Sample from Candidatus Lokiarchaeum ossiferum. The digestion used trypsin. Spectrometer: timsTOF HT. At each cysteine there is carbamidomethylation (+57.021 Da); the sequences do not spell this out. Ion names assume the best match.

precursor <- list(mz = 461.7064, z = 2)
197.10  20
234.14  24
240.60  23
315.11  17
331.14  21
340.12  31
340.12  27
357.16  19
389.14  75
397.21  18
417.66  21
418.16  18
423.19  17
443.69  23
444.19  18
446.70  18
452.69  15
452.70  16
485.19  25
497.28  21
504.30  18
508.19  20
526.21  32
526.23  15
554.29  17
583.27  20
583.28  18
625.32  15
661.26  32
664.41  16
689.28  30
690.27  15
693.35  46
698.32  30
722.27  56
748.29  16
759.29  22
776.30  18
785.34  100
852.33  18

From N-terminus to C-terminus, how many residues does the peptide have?
The peptide has 7 residues.

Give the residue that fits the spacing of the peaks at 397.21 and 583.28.
Gap 186.07: tryptophan (W), residue mass 186.08.

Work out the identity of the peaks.
234.14 y(2) +SK | 397.21 y(3) +Y | 583.28 y(4) +W | 698.32 y(5) +D | 785.34 y(6) +S | 340.12 b(3) +HSD | 526.21 b(4) +W | 689.28 b(5) +Y | 776.30 b(6) +S | 508.19 b(4)-18 | 452.70 precursor-18^2

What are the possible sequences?
#1 HSDWYSK | 99%

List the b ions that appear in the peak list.
b3, b4, b5 and b6.

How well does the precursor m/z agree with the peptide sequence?
A theoretical m/z of 461.7063 puts the error at +0.2 ppm.

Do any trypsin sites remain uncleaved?
No.